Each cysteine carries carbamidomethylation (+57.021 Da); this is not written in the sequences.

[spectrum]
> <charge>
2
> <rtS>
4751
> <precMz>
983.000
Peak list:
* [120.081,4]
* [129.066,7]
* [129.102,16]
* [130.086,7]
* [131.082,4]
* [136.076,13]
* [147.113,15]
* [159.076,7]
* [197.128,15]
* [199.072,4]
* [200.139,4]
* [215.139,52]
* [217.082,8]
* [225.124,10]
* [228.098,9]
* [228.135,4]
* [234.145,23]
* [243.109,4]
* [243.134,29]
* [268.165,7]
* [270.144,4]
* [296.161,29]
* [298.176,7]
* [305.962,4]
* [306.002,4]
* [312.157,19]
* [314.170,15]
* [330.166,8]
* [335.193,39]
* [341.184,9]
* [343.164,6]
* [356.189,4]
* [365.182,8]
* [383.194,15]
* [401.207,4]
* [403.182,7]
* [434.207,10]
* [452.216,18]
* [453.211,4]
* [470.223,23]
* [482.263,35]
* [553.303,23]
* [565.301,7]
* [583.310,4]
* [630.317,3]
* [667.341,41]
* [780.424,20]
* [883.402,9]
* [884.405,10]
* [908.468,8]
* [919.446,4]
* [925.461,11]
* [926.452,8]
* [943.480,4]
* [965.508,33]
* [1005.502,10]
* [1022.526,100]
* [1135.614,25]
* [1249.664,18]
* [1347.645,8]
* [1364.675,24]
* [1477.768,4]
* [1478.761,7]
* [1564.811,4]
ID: EIASSIDNLGGQINAFTSK
Est. probability: 0.50
Alternatives: EIASSIDNLGGQLNAFTSK [0.50]
What each peak is (top candidate):
  147.11 y1
  234.15 y2
  335.19 y3
  482.26 y4
  553.30 y5
  667.34 y6
  780.42 y7
  965.51 y9
  1022.53 y10
  1135.61 y11
  1249.66 y12
  1364.68 y13
  1477.77 y14
  1564.81 y15
  243.13 b2
  314.17 b3
  401.21 b4
  943.48 b9
  129.10 y1-H2O
  130.09 y1-NH3
  1005.50 y10-NH3
  1347.65 y13-NH3
  225.12 b2-H2O
  296.16 b3-H2O
  383.19 b4-H2O
  470.22 b5-H2O
  583.31 b6-H2O
  925.46 b9-H2O
  926.45 b9-NH3
  215.14 a2
  131.08 int. AS-CO
  159.08 int. AS
  200.14 int. NL-CO
  228.14 int. NL
  243.11 int. GGQ
  343.16 int. IDN
  403.18 int. SSID
  434.21 int. NAFT
  120.08 imm F

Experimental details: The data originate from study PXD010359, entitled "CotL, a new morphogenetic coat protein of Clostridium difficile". The sample was sourced from Clostridioides difficile 630. The proteins had been digested by trypsin. Mass spectrometer Q Exactive HF, fragmentation HCD.